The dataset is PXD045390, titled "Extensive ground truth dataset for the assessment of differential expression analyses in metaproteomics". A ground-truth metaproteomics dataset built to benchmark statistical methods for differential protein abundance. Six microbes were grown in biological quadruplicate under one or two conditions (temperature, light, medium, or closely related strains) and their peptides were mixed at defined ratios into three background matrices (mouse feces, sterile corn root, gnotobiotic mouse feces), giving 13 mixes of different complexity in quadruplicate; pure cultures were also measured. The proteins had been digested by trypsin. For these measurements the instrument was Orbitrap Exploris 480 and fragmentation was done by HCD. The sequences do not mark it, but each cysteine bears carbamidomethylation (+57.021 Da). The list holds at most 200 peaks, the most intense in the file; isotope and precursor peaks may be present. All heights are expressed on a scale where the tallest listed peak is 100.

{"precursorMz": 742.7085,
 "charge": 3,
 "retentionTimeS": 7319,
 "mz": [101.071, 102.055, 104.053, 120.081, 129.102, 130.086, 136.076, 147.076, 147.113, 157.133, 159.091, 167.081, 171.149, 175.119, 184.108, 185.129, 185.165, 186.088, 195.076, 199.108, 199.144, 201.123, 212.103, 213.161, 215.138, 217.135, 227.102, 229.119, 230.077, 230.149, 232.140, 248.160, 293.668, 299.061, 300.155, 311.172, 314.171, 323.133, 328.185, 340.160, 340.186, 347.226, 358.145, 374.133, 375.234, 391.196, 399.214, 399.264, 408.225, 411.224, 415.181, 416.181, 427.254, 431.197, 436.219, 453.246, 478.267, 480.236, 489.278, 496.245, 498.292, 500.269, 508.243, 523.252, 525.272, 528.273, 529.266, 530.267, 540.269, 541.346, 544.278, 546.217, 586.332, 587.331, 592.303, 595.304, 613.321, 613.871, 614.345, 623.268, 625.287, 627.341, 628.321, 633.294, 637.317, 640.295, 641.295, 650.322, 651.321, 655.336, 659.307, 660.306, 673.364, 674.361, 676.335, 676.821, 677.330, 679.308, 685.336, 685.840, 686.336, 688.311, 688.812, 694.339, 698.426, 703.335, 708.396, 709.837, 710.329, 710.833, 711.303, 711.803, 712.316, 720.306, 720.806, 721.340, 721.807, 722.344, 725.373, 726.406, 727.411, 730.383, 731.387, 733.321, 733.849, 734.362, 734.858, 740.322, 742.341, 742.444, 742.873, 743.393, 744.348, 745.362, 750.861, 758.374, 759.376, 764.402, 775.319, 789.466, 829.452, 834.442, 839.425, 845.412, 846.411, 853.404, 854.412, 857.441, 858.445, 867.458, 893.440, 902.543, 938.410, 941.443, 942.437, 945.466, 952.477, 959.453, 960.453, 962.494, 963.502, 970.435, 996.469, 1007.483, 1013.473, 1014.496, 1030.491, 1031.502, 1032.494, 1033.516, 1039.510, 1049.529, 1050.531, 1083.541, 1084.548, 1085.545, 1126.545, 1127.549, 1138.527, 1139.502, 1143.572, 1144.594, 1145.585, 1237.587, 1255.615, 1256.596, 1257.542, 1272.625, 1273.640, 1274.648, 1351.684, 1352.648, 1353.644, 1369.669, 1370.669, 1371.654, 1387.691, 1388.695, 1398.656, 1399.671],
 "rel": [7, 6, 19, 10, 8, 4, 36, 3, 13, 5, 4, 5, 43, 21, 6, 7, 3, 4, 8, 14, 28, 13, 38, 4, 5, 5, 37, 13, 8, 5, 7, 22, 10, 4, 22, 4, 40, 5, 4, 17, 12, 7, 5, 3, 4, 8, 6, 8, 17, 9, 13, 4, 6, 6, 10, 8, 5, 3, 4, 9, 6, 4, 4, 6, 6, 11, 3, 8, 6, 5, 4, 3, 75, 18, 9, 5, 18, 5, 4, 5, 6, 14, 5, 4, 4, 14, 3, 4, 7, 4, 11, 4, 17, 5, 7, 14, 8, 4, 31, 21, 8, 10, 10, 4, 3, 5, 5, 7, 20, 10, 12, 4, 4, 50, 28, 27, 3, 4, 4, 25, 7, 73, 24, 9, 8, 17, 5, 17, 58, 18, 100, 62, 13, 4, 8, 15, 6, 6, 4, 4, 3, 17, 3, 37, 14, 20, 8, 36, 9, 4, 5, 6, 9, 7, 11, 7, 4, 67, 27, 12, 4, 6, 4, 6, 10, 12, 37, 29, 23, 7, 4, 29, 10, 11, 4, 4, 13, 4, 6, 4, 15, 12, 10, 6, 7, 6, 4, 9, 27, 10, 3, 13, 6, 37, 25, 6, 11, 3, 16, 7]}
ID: VVDIADLMPELANDGSPNSLR
Match probability: 99%
Calculated mass: 2225.0998 Da
Precursor mass error: +1.7 ppm
Share of listed intensity explained: 49%
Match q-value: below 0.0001
Fragment matches: y1 at 175.119; y3 at 375.234; y4 at 489.278; y5 at 586.332; y5^2 at 293.668; y6 at 673.364; y7 at 730.383; y8 at 845.412; y9 at 959.453; y9^2 at 480.236; y10 at 1030.491; y11 at 1143.572; y12 at 1272.625; y13 at 1369.669; y13^2 at 685.336; y14^2 at 750.861; y19^2 at 1014.496; b2 at 199.144; b3 at 314.171; b4 at 427.254; b5 at 498.292; b6 at 613.321; b7 at 726.406; b8 at 857.441; b10 at 1083.541; y6-H2O^2 at 328.185; y9-H2O at 941.443; y9-NH3 at 942.437; y10-NH3 at 1013.473; y11-NH3 at 1126.545; y13-NH3 at 1352.648; y13-H2O^2 at 676.335; y13-NH3^2 at 676.821; b6-H2O at 595.304; b7-H2O at 708.396; b8-H2O at 839.425; a2 at 171.149; a8 at 829.452; int IA-CO at 157.133; int PN-CO at 184.108; int IA at 185.129; int AN at 186.088; int PE-CO at 199.108; int SL at 201.123; int PN at 212.103; int PE at 227.102; int DI at 229.119; int ND at 230.077; int DIA at 300.155; int PEL at 340.186; int MPE at 358.145; int NDGS at 374.133; int PELA at 411.224; int DIAD at 415.181; int ADLM at 431.197; int PELAND at 640.295; immonium E at 102.055; immonium M at 104.053; int DIAD iso1 at 416.181; y5 iso1 at 587.331; int PELAND iso1 at 641.295; y13^2 iso1 at 685.840; y13^2 iso2 at 686.336; b7 iso1 at 727.411; y7 iso1 at 731.387; y8 iso1 at 846.411; b8 iso1 at 858.445; y9 iso1 at 960.453; y10 iso1 at 1031.502; b10 iso1 at 1084.548; b10 iso2 at 1085.545; y11-NH3 iso1 at 1127.549; y13-NH3 iso1 at 1353.644; y13 iso1 at 1370.669